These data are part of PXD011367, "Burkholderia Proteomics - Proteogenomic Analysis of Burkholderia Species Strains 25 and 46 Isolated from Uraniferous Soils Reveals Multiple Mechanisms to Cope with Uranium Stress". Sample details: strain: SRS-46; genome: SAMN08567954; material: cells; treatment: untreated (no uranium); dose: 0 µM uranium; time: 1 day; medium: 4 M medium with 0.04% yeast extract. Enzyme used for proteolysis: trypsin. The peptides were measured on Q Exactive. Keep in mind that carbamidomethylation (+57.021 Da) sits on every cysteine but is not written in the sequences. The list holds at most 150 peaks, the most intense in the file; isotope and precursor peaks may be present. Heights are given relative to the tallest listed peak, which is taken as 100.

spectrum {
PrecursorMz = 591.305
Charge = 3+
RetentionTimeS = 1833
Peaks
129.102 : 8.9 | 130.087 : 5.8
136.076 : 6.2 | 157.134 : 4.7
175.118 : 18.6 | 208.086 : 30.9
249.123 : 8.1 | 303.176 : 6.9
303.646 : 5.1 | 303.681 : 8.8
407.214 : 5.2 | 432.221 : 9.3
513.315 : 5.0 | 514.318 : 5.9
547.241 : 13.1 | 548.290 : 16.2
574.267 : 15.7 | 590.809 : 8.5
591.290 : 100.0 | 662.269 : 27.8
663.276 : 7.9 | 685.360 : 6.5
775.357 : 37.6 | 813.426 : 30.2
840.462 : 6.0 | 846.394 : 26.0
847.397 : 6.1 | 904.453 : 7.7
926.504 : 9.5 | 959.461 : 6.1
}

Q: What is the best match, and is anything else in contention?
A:
1. ASIRQEQLALDDEQR	0.99

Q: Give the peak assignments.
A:
* 175.118 = y_1
* 303.176 = y_2
* 432.221 = y_3
* 547.241 = y_4
* 662.269 = y_5
* 775.357 = y_6
* 846.394 = y_7
* 685.360 = b_6
* 813.426 = b_7
* 407.214 = b_7^2
* 926.504 = b_8
* 663.276 = y_5+i
* 847.397 = y_7+i